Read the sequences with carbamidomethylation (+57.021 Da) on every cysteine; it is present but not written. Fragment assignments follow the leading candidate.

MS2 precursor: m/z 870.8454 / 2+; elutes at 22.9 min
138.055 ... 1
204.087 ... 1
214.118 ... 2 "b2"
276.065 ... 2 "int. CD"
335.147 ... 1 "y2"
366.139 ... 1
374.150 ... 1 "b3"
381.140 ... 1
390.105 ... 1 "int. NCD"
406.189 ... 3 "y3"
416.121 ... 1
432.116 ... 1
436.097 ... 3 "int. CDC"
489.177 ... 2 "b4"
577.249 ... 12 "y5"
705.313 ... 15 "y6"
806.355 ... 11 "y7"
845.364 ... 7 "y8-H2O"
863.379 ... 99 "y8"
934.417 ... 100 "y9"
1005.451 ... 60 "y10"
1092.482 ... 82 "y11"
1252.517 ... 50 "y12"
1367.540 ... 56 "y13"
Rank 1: VNCDCSAAGTQGNACR
Probability: 0.99
Modified residues: only the fixed ones
Molecular formula: C63H105N25O27S3
Calculated mass: 1739.6774 Da
Source protein: Laminin subunit alpha-5 (LAMA5, O15230)
Position in protein: 492-507
Protein's organism: Homo sapiens
Termini: one end was not made by the enzyme
Residues whose order the peaks leave open: V1-N2, G12-N13, C15-R16

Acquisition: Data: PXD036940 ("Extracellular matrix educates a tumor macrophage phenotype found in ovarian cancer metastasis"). The analysed material came from Homo sapiens. Sample conditions: clinical group: ovarian cancer metastasis; extract: ECM enrichment, urea solubilization, trypsin digest. Peptides were produced with trypsin as the protease. The instrument in this experiment was Q Exactive.